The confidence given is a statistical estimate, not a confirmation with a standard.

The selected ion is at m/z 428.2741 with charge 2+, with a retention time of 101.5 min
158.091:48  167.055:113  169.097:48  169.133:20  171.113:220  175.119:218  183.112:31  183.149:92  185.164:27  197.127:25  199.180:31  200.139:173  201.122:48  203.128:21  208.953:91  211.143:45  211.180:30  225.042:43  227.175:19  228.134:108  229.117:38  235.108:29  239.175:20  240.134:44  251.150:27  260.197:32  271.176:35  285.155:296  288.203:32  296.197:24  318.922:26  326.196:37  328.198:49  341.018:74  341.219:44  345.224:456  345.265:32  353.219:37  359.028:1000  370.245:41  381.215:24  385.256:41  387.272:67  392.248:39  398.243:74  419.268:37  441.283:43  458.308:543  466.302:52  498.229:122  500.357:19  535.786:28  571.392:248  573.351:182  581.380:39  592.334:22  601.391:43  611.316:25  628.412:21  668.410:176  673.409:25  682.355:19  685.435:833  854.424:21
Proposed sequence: GINIIGLR
Conf.: confident
Modifications: none; Chemical formula: C38H70N12O10; Share of listed intensity explained: 57%; Backbone bonds with an ion: 6 of 7; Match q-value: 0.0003; From protein: Acyl-[acyl-carrier-protein]--UDP-N-acetylglucosamine O-acyltransferase (lpxA, O66862); Protein's organism: Aquifex aeolicus; Measured neutral mass: 854.534 Da; Specificity: one end was not made by the enzyme
Annotation:
  158.091 y1-NH3
  171.113 b2
  175.119 y1
  199.180 int. II-CO
  200.139 int. IN-CO
  227.175 int. II
  228.134 int. IN
  271.176 y2-NH3
  285.155 b3
  288.203 y2
  328.198 y3-NH3
  341.219 int. INI
  345.224 y3
  370.245 a4
  381.215 b4-NH3
  398.243 b4
  419.268 p-H2O^2+
  441.283 y4-NH3
  458.308 y4
  571.392 y5
  668.410 y6-NH3
  685.435 y6

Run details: organism=Aquifex aeolicus. The sample: strain: VF5; material: cells; medium: SME mineral medium with thiosulfate under H2/CO2; time: late exponential phase; extract: total protein extract (5% SDS), S-Trap digestion. The digest was prepared with trypsin. Spectra were recorded on Q Exactive using HCD fragmentation.